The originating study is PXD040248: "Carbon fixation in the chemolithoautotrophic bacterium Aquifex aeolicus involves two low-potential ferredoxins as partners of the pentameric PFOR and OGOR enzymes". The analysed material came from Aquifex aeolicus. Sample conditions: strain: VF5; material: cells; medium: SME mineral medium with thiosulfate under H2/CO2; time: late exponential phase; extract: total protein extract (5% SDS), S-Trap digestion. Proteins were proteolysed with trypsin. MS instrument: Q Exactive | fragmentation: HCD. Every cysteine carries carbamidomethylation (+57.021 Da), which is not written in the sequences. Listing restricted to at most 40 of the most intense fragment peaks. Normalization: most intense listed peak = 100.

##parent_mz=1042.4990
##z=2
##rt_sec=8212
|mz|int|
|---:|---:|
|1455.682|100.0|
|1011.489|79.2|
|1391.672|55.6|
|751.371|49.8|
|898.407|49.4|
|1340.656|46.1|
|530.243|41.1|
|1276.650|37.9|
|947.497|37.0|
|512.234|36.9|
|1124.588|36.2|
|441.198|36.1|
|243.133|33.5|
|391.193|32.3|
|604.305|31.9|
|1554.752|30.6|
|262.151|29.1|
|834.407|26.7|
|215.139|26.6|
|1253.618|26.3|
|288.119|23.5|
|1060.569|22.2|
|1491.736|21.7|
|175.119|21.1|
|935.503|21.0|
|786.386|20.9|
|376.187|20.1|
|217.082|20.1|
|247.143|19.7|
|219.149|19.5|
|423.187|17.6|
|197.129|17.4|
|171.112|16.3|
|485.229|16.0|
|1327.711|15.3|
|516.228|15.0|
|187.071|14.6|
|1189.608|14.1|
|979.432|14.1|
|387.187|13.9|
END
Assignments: AV internal 171.11 | y1 175.12 | DA internal 187.07 | a2 215.14 | TD internal 217.08 | b2 243.13 | y2 262.15 | TDA internal 288.12 | TDAV internal 387.19 | y3 391.19 | b4-H2O 441.20 | b5-H2O 512.23 | b5 530.24 | y5 604.31 | y6 751.37 | y7-CH4SO 834.41 | y7 898.41 | y8-CH4SO 947.50 | y8 1011.49 | y9 1124.59 | y10 1253.62 | y11-CH4SO 1276.65 | y11 1340.66 | y12-CH4SO 1391.67 | y12 1455.68 | y13 1554.75
Call: ELTDAVDSEILM(ox)FNVESR
Reliability: near certain, 99%
Mods: oxidation on M12
Chemical formula: C88H142N22O34S
Mass error: +2.6 ppm
Matched intensity: 79%
Species: Aquifex aeolicus
Measured neutral mass: 2082.983 Da